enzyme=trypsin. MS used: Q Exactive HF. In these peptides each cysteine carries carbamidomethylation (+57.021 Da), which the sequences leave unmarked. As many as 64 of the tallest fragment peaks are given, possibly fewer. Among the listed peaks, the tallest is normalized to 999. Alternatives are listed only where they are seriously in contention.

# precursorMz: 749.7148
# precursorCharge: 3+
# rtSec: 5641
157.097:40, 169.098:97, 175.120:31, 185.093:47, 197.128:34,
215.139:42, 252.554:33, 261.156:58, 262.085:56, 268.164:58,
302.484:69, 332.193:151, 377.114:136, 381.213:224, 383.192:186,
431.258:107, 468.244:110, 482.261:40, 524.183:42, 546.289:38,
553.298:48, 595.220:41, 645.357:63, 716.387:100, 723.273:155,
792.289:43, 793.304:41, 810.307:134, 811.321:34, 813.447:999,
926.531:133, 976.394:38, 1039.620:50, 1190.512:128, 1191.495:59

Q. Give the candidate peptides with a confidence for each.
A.
#1 M[+15.9949]NDFAQSPSLTLLPAVDVAGGK [secure]

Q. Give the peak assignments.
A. 261.156 y3, 332.193 y4, 431.258 y5, 546.289 y6, 645.357 y7, 716.387 y8, 813.447 y9, 926.531 y10, 1039.620 y11, 262.085 b2, 377.114 b3, 524.183 b4, 595.220 b5, 723.273 b6, 810.307 b7, 792.289 b7-H2O, 976.394 b9-H2O, 1190.512 b11-H2O, 1191.495 b11-NH3, 157.097 internal SP-CO, 169.098 internal PA, 185.093 internal SP, 197.128 internal LT-H2O, 215.139 internal LT, 268.164 internal PAV, 383.192 internal PAVD, 482.261 internal PAVDV, 553.298 internal PAVDVA

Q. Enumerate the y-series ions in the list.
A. y3, y4, y5, y6, y7, y8, y9, y10 and y11.

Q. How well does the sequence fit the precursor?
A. The calculated value is m/z 749.7157, and the resulting error is -1.2 ppm.